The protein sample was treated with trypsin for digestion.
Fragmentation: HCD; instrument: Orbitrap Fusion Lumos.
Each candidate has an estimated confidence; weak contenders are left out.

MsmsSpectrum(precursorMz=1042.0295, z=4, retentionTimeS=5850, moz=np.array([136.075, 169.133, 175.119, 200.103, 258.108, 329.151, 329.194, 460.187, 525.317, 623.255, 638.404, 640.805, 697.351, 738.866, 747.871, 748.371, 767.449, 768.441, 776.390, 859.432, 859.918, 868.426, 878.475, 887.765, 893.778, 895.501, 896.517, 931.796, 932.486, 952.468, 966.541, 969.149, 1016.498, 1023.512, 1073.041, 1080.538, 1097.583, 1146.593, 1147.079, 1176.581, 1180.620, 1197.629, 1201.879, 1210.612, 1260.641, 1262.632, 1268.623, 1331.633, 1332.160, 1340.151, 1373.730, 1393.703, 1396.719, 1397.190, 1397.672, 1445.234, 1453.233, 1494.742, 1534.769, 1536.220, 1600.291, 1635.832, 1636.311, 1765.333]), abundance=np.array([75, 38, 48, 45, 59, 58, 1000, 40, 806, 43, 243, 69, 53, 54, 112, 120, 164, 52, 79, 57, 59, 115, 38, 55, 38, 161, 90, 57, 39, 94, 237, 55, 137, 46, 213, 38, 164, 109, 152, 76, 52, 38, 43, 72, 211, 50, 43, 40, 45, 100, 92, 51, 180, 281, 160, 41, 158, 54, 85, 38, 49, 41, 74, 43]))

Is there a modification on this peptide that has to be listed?
None to report.

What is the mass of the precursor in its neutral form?
4164.089 Da, from (m/z − 1.00728) × 4.

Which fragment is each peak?
175.119 y1, 329.194 y3, 525.317 y5, 638.404 y6, 767.449 y7, 895.501 y8, 966.541 y9, 1097.583 y10, 1260.641 y11, 1373.730 y12, 640.805 b13(2+), 1393.703 b14, 697.351 b14(2+), 1494.742 b15, 747.871 b15(2+), 776.390 b16(2+), 868.426 b18(2+), 952.468 b20(2+), 1016.498 b21(2+), 1073.041 b22(2+), 1146.593 b23(2+), 1210.612 b24(2+), 1340.151 b27(2+), 893.778 b27(3+), 1453.233 b29(2+), 969.149 b29(3+), 1534.769 b30(2+), 1023.512 b30(3+), 1600.291 b31(2+), 1176.581 b34(3+), 878.475 y8-17, 1080.538 y10-17, 738.866 b15-18(2+), 859.432 b18-18(2+), 1331.633 b27-17(2+), 200.103 internal AQ, 258.108 internal QE, 460.187 internal MAQE, 136.075 imm(Y), 748.371 b15(2+) 13C

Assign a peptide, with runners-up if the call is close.
AILGTHSGHSFGDLTGPSPAQLFQDSGLLYMAQELPVPGR [very strong]

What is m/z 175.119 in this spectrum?
m/z 175.119: y1, the last residue (R), charge 1+.

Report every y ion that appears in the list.
y1, y3, y5, y6, y7, y8, y9, y10, y11 and y12.